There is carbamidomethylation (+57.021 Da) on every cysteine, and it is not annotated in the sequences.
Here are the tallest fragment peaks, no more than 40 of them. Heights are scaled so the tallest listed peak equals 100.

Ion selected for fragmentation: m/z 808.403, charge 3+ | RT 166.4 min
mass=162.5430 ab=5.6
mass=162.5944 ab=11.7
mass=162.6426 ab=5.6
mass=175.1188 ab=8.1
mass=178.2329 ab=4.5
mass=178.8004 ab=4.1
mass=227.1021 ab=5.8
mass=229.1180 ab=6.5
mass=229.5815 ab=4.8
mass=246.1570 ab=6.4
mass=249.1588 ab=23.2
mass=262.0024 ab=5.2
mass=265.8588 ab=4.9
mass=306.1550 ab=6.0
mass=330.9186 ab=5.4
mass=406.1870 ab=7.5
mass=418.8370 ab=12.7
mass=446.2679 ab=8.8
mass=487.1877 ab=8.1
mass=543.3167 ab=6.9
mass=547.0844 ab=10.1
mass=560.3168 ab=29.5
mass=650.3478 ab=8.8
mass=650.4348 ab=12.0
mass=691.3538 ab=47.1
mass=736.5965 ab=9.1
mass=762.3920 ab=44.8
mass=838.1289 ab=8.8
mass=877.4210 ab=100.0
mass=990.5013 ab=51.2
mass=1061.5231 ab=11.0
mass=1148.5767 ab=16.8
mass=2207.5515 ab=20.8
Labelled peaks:
  175.1188 y1
  227.1021 int PE
  229.1180 int ID
  246.1570 y2
  249.1588 a2
  446.2679 y4
  487.1877 int PEEM
  560.3168 y5
  691.3538 y6
  762.3920 y7
  877.4210 y8
  990.5013 y9
  1061.5231 y10
  1148.5767 y11
Interpretation: IYPEEMIQTGISAIDAMNSIAR (prob. 90%)
Modified residues: none; Chemical formula: C104H171N27O35S2; Share of listed intensity explained: 70%; Bond coverage: 10 of 21; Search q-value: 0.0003; Order taken from the database: I1-I11, S19-I20

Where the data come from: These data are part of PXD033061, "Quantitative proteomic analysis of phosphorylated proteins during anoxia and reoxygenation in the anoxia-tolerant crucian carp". The sample material stems from Carassius carassius. The enzyme used for digestion was trypsin. Instrument: Q Exactive.